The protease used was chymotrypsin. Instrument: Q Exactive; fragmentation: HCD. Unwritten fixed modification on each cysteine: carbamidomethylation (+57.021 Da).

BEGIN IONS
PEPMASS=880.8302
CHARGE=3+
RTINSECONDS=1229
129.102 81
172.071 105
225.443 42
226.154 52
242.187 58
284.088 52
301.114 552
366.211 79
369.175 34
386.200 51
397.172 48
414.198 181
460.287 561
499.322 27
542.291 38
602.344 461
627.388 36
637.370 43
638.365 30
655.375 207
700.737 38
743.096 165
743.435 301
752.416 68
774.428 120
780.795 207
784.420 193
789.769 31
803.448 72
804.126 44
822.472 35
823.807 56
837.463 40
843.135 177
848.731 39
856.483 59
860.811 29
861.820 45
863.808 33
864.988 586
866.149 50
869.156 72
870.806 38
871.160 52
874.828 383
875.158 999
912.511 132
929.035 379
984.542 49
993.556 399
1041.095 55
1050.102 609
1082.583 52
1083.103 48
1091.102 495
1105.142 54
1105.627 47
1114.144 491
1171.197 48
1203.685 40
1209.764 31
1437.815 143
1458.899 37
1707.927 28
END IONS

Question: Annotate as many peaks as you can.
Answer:
172.071 → b2
226.154 → internal-KP
242.187 → internal-IK
284.088 → b3-NH3
301.114 → b3
366.211 → y6++
386.200 → a4
397.172 → b4-NH3
414.198 → b4
460.287 → y4
499.322 → internal-KLEK
542.291 → b5
602.344 → y10++
637.370 → b6-H2O
655.375 → b6
752.416 → y13++
780.795 → y20+++
784.420 → b7
823.807 → y21+++
856.483 → y15-NH3++
861.820 → y22+++
864.988 → y15++
874.828 → prec-H2O+++
875.158 → prec-NH3+++
912.511 → b8
929.035 → y16++
984.542 → y17-H2O++
993.556 → y17++
1041.095 → y18-H2O++
1050.102 → y18++
1082.583 → b19-NH3++
1091.102 → b19++
1105.142 → y19-H2O++
1105.627 → y19-NH3++
1114.144 → y19++
1203.685 → y10
1437.815 → b13

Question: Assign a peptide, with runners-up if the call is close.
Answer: GNEIKLEKPKGKDSKKERDARTL
Reliability: near certain